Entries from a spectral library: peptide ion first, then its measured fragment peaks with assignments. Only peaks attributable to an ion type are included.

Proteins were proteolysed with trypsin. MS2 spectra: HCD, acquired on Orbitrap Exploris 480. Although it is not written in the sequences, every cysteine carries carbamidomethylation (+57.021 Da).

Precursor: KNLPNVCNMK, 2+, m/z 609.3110
129.102;501 <y1-H2O>
130.086;42 <y1-NH3>
133.043;25 <imm. C(cam)>
147.112;95 <y1>
184.108;17 <internal-PN-CO>
200.139;57 <internal-NL-CO>
212.103;48 <internal-PN>
225.134;27 <b2-H2O>
226.118;141 <b2-NH3>
228.134;26 <internal-NL>
243.145;99 <b2>
275.081;28 <internal-CN>
278.153;44 <y2>
311.171;64 <internal-PNV>
328.234;48 <a3>
338.218;136 <b3-H2O>
339.201;76 <b3-NH3>
356.229;170 <b3>
374.148;13 <internal-NVC>
375.169;15 <y3-NH3>
392.196;53 <y3>
406.120;17 <internal-CNM>
431.698;56 <y7²⁺>
471.201;35 <internal-PNVC>
535.200;34 <y4-NH3>
552.226;167 <y4>
567.324;25 <b5>
585.244;44 <internal-PNVCN>
600.796;63 <p-NH3²⁺>
649.368;15 <b6-NH3>
651.294;70 <y5>
666.394;41 <b6>
716.283;54 <internal-PNVCNM>
748.310;16 <y6-NH3>
765.337;83 <y6>
826.420;22 <b7>
845.363;81 <y7-NH3>
862.389;1000 <y7>
923.439;21 <b8-NH3>
940.465;62 <b8>
958.446;15 <y8-NH3>
975.473;195 <y8>
1054.476;14 <b9-NH3>
1071.499;20 <b9>
1072.493;36 <y9-NH3>
1089.516;183 <y9>
Confidence: confident

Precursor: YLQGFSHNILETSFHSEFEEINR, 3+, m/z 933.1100
110.071;699 <imm. H>
120.081;241 <imm. F>
136.075;615 <imm. Y>
175.119;170 <y1>
225.098;101 <internal-SH>
242.149;65 <internal-LQ>
249.159;762 <a2>
277.154;268 <b2>
289.161;84 <y2>
339.140;66 <internal-SHN>
402.245;140 <y3>
405.212;116 <b3>
462.233;84 <b4>
531.291;107 <y4>
571.763;91 <y9-H2O²⁺>
580.769;376 <y9²⁺>
654.304;77 <y10²⁺>
660.331;116 <y5>
697.817;70 <y11²⁺>
748.343;188 <y12²⁺>
798.375;121 <y20³⁺>
807.398;268 <y6>
841.062;188 <y21³⁺>
869.405;164 <y14²⁺>
878.755;135 <y22³⁺>
879.090;247 <y22³⁺ isotope>
927.109;120 <p-H2O³⁺>
927.440;349 <p-NH3³⁺>
936.439;290 <y7>
947.435;105 <b8>
982.970;152 <y16²⁺>
983.471;203 <y16²⁺ isotope>
1023.472;1000 <y8>
1051.497;238 <y17²⁺>
1060.520;145 <b9>
1086.508;93 <y18-NH3²⁺>
1095.014;290 <y18²⁺>
1160.531;498 <y9>
1173.599;97 <b10>
1188.551;127 <y20-NH3²⁺>
1197.059;473 <y20²⁺>
1252.579;296 <y21-NH3²⁺>
1261.087;110 <y21²⁺>
1261.593;188 <y21²⁺ isotope>
1302.648;116 <b11>
1307.601;148 <y10>
1394.632;163 <y11>
1495.677;156 <y12>
1619.783;107 <b14-H2O>
1624.723;159 <y13>
1637.801;84 <b14>
1737.804;149 <y14>
Confidence: confident

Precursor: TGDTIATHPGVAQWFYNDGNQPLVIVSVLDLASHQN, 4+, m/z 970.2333
110.071;136 <imm. H>
120.081;224 <imm. F>
133.061;117 <y1>
159.091;482 <imm. W>
159.113;145 <internal-VS-CO>
183.149;290 <internal-PL-CO>
185.165;222 <internal-LV-CO>
187.107;147 <internal-VS>
211.144;391 <internal-PL>
213.160;169 <internal-LV>
225.098;149 <internal-SH>
243.109;193 <y4²⁺>
244.093;116 <y2-NH3>
261.119;264 <y2>
266.125;125 <internal-HQ>
274.104;146 <b3>
310.212;339 <internal-PLV>
357.140;129 <b4-H2O>
375.150;173 <b4>
398.178;494 <y3>
423.296;161 <internal-PLVI>
470.225;151 <b5-H2O>
485.210;688 <y4>
488.235;121 <b5>
556.246;519 <y5>
625.310;130 <b13²⁺>
625.813;132 <b13²⁺ isotope>
652.304;179 <y6-NH3>
669.332;354 <y6>
718.350;268 <b14²⁺>
767.327;220 <y7-NH3>
784.358;840 <y7>
791.884;246 <b15²⁺>
797.379;173 <b8>
873.419;177 <b16²⁺>
880.420;145 <y8-NH3>
897.441;1000 <y8>
996.511;313 <y9>
1050.531;198 <b11>
1066.515;169 <y10-NH3>
1073.488;142 <b20²⁺>
1083.540;804 <y10>
1121.564;234 <b12>
1129.003;419 <b21-NH3²⁺>
1137.512;652 <b21²⁺>
1182.610;420 <y11>
1234.064;195 <b23-NH3²⁺>
1242.577;214 <b23²⁺>
1249.612;497 <b13>
1283.607;213 <b24-NH3²⁺>
1292.117;269 <b24²⁺>
1295.693;391 <y12>
1348.665;113 <b25²⁺>
1394.767;140 <y13>
1435.693;262 <b14>
1582.766;226 <b15>
Confidence: confident

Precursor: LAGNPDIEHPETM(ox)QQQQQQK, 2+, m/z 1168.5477
129.102;51 <y1-H2O>
185.128;65 <b2>
257.124;63 <internal-QQ>
257.160;43 <y2-H2O>
258.145;92 <y2-NH3>
275.171;100 <y2>
356.192;126 <b4>
385.219;89 <y3-H2O>
386.201;87 <y3-NH3>
403.229;98 <y3>
455.215;67 <internal-PDIE>
513.278;47 <y4-H2O>
514.260;72 <y4-NH3>
531.287;118 <y4>
551.245;60 <b6-NH3>
568.270;131 <b6>
592.272;98 <internal-PDIEH>
642.319;46 <y5-NH3>
659.347;106 <y5>
664.330;71 <b7-NH3>
681.355;74 <b7>
763.852;43 <y12²⁺>
787.405;67 <y6>
793.373;54 <b8-NH3>
810.397;142 <b8>
852.918;45 <y14-CH4SO²⁺>
884.916;67 <y14²⁺>
915.463;57 <y7>
919.462;197 <a9>
947.456;600 <b9>
958.957;177 <y16-CH4SO²⁺>
990.956;302 <y16²⁺>
1044.494;87 <y18-CH4SO²⁺>
1047.977;41 <y17²⁺>
1076.486;130 <y18²⁺>
1112.011;48 <y19²⁺>
1136.549;1000 <p-CH4SO²⁺>
1159.542;89 <p-H2O²⁺>
1160.039;284 <p-NH3²⁺>
1163.544;73 <y9>
1173.549;66 <b11>
1274.595;43 <b12>
1325.642;382 <y11-CH4SO>
1372.617;62 <y11-NH3>
1389.640;607 <y11>
1462.700;99 <y12-CH4SO>
1526.700;197 <y12>
1549.688;41 <b14>
1591.747;57 <y13-CH4SO>
1655.742;102 <y13>
1677.748;60 <b15>
1805.808;61 <b16>
1933.858;40 <b17>
Confidence: confident